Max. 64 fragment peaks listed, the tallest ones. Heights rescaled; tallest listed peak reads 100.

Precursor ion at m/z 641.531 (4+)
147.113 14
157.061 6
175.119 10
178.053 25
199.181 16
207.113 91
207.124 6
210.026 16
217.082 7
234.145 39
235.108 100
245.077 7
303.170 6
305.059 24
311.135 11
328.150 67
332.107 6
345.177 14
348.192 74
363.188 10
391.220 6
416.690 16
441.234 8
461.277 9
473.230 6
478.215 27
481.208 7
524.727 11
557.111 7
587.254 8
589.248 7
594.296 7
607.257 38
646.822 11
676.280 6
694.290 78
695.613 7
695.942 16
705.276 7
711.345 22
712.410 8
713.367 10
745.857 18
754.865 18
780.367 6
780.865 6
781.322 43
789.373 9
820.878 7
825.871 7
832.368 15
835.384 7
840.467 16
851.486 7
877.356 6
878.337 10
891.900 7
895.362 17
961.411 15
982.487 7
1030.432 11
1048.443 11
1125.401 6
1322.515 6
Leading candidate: SFILPHRPDNDESC[+57.0215]NSSEDESK (99%)
Modifications: carbamidomethylation on C14; Elemental formula: C104H159N31O43S; Cleavages seen: 15 of 21; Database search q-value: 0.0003; Order taken from the database: S1-F2, P5-R7, P8-D11
Peak identities: 147.113 y1; 234.145 y2; 363.188 y3; 478.215 y4; 607.257 y5; 694.290 y6; 781.322 y7; 895.362 y8; 235.108 b2; 348.192 b3; 461.277 b4; 851.486 b7; 646.822 b11++; 711.345 b12++; 754.865 b13++; 891.900 b15++; 345.177 y3-H2O; 589.248 y5-H2O; 676.280 y6-H2O; 877.356 y8-H2O; 878.337 y8-NH3; 1125.401 y10-NH3; 745.857 b13-H2O++; 825.871 b14-H2O++; 207.113 a2; 217.082 ES internal; 245.077 DE internal; 332.107 DES internal; 391.220 PHR internal

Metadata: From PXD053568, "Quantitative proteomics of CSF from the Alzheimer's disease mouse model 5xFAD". Organism(s): Mus musculus. Sample conditions: material: cerebrospinal fluid. Enzymatic digestion was performed using trypsin. Setup: Q Exactive HF, HCD.